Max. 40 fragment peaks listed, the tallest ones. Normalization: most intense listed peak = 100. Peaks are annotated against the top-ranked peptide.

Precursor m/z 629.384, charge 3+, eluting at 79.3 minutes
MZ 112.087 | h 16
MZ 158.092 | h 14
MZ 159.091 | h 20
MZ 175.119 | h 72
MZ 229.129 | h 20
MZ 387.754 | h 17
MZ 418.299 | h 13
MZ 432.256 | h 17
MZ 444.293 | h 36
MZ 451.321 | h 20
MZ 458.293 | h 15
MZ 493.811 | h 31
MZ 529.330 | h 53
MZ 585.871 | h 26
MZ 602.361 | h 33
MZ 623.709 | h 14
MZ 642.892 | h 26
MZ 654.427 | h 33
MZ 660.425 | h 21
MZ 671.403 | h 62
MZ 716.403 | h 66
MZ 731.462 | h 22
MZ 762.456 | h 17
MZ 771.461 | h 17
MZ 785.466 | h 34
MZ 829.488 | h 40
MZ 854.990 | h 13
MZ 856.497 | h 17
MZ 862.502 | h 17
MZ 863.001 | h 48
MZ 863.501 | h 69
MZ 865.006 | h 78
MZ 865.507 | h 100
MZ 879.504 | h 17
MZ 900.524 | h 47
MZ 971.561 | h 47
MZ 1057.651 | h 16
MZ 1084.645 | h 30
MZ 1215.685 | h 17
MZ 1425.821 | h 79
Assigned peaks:
  175.12 y1 +R
  432.26 y4 +SVA
  602.36 y6 +GL
  716.40 y7 +N
  829.49 y8 +L
  900.52 y9 +A
  971.56 y10 +A
  1084.65 y11 +L
  1215.69 y12 +M
  1425.82 y14 +PL
  458.29 b5^2
  493.81 b6^2 +A
  1057.65 b7 +A
  529.33 b7^2
  585.87 b8^2 +L
  642.89 b9^2 +N
  671.40 b10^2 +G
  771.46 b12^2 +LS
  158.09 y1-17
  229.13 y2-17
  654.43 b3-17
  785.47 b4-17
  762.46 b12-18^2
  623.71 prec-17^3
  112.09 Imm-R-17
Hits:
1. [TMTpro]-RPLMLAALNGLSVAR, probability 99%
Modified residues: a TMTpro tag on the N-terminus | Monoisotopic mass: 1885.1256 Da | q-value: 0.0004 | Source protein: Tyrosine-protein phosphatase non-receptor type 14 (PTPN14, Q15678) | Species: Homo sapiens | Stretches of unproven order: P2-L3, V13-A14

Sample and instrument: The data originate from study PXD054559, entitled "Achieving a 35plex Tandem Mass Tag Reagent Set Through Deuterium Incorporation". The sample is from Homo sapiens. Conditions of this sample: material: cells. The protease here was trypsin. For these spectra the fragmentation method was HCD.